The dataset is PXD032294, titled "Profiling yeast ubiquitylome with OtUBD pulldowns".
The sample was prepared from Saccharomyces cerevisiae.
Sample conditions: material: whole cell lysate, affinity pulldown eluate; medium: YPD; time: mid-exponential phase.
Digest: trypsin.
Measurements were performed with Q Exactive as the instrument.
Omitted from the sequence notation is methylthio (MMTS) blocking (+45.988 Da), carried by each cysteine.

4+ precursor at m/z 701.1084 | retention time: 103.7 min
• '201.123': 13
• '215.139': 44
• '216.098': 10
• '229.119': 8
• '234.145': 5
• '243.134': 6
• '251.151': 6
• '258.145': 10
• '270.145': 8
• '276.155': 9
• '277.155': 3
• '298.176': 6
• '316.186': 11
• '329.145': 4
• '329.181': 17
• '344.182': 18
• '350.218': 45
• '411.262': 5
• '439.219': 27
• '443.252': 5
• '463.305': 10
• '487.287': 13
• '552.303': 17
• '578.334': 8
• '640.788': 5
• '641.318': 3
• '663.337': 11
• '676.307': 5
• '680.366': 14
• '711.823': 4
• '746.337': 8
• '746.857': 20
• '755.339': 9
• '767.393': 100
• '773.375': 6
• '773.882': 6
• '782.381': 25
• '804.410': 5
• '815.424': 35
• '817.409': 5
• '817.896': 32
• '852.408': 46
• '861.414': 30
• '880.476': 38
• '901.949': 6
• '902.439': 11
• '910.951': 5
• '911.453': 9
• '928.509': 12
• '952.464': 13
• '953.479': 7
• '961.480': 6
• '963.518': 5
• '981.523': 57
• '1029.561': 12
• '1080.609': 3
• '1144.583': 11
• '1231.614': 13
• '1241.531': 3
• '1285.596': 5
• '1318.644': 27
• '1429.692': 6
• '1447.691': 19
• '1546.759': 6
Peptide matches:
#1 VLHIDKQDHYGGEAASVTLSQLYEK, confident
Mods: none
Elemental formula: C124H193N33O41
Calculated monoisotopic mass: 2800.4032 Da
Error: +0.5 ppm
Backbone bonds with an ion: 14 of 24
Protein: Rab GDP-dissociation inhibitor (GDI1, P39958)
Species: Saccharomyces cerevisiae
Order not shown by the fragments: V1-H3, K6-E13, E24-K25
Assignments: 276.155 -> y2; 439.219 -> y3; 552.303 -> y4; 680.366 -> y5; 767.393 -> y6; 880.476 -> y7; 981.523 -> y8; 350.218 -> b3; 463.305 -> b4; 578.334 -> b5; 746.857 -> b13++; 782.381 -> b14++; 817.896 -> b15++; 861.414 -> b16++; 910.951 -> b17++; 961.480 -> b18++; 641.318 -> b18+++; 258.145 -> y2-H2O; 663.337 -> y5-NH3; 963.518 -> y8-H2O; 1231.614 -> b10-H2O; 773.375 -> b14-H2O++; 852.408 -> b16-H2O++; 901.949 -> b17-H2O++; 902.439 -> b17-NH3++; 952.464 -> b18-H2O++; 201.123 -> internal VT; 215.139 -> internal TL; 216.098 -> internal SQ; 229.119 -> internal ID; 251.151 -> internal LH; 277.155 -> internal LY; 329.145 -> internal GEAA; 329.181 -> internal LSQ; 773.882 -> b14-H2O++ 13C; 911.453 -> b17++ 13C